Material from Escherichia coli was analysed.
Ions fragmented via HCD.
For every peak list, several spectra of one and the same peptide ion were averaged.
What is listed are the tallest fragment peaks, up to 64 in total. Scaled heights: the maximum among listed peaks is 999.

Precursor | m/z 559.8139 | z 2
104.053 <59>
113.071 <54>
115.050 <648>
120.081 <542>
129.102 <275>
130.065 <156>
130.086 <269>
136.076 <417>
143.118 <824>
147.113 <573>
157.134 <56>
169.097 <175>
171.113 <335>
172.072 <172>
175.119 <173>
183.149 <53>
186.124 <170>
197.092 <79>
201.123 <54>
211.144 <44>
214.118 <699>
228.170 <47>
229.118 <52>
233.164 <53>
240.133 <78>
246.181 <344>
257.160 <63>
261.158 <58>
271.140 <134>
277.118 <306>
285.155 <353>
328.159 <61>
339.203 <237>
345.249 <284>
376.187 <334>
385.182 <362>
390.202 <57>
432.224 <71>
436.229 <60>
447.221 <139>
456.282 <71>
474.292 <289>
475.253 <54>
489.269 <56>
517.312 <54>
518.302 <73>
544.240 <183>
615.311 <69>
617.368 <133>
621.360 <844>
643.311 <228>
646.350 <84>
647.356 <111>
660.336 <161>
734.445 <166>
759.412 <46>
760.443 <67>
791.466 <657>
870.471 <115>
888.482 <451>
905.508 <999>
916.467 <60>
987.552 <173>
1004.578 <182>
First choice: [Carbamyl]-AVNGLFEVVK - firm, 99%
Modified residues: carbamylation on the N-terminus
Elemental formula: C51H83N13O15
Calculated mass: 1117.6132 Da
Backbone bonds with an ion: 9 of 9
Explained peaks: 147.113 is y1 +K | 246.181 is y2 +V | 345.249 is y3 +V | 474.292 is y4 +E | 621.360 is y5 +F | 734.445 is y6 +L | 791.466 is y7 +G | 905.508 is y8 +N | 1004.578 is y9 +V | 115.050 is b1 +[Carbamyl]-A | 214.118 is b2 +V | 328.159 is b3 +N | 385.182 is b4 +G | 129.102 is y1-H2O | 130.086 is y1-NH3 | 228.170 is y2-H2O | 456.282 is y4-H2O | 888.482 is y8-NH3 | 987.552 is y9-NH3 | 186.124 is a2 | 143.118 is internal GL-CO | 171.113 is internal GL | 172.072 is internal NG | 201.123 is internal EV-CO | 229.118 is internal EV | 233.164 is internal LF-CO | 261.158 is internal LF | 271.140 is internal VNG | 277.118 is internal FE | 285.155 is internal NGL | 376.187 is internal FEV | 390.202 is internal LFE | 432.224 is internal NGLF | 447.221 is internal GLFE | 475.253 is internal FEVV | 489.269 is internal LFEV | 120.081 is imm F